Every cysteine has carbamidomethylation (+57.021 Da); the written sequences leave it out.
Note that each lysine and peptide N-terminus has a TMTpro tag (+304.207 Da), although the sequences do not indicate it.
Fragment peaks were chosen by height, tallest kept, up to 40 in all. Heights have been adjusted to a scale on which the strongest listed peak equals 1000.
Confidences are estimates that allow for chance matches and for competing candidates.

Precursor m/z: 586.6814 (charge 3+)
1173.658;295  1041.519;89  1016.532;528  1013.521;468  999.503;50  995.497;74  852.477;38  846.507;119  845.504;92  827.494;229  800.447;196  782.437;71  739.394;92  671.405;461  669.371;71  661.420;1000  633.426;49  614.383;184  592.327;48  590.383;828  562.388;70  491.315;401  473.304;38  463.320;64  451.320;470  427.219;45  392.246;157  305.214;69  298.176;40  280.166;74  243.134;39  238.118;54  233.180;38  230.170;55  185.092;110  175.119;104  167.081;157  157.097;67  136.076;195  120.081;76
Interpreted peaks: y1 at 451.320, y2 at 614.383, y3 at 671.405, y4 at 800.447, b1 at 392.246, b2 at 491.315, b3 at 590.383, b4 at 661.420, b6 at 845.504, y4-18 at 782.437, b2-18 at 473.304, b6-18 at 827.494, a2 at 463.320, a3 at 562.388, a4 at 633.426, int(PS-28) at 157.097, int(PS-18) at 167.081, int(PS) at 185.092, int(LE) at 243.134, int(PSL-18) at 280.166, int(PSL) at 298.176, int(PSLE) at 427.219, immonium Y at 136.076, tag ion at 305.214
Putative IDs:
- SVVAPSLEGYK (confidence 0.99)
Formula: C68[13C]14H134N14[15N]4O23
Theoretical neutral mass: 1757.0220 Da
Precursor mass error: +0.2 ppm
Explained intensity: 70%
Cleavages seen: 9 of 10
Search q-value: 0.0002
Organism: Rattus norvegicus
Neutral mass: 1757.022 Da
Order not fixed by the main ion series: P5-S6

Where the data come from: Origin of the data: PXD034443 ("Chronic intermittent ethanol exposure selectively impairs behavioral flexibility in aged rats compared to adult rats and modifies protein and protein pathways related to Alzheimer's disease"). Sample: Rattus norvegicus. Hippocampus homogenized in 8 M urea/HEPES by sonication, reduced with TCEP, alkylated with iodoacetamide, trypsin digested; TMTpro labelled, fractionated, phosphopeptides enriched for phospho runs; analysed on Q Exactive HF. Recorded for this sample: material: hippocampus; time: aged (70 weeks old at start); tmt mix: ethanol gavage and water gavage rats; fraction: 8. The digesting enzyme was trypsin. Spectrometer: Q Exactive HF.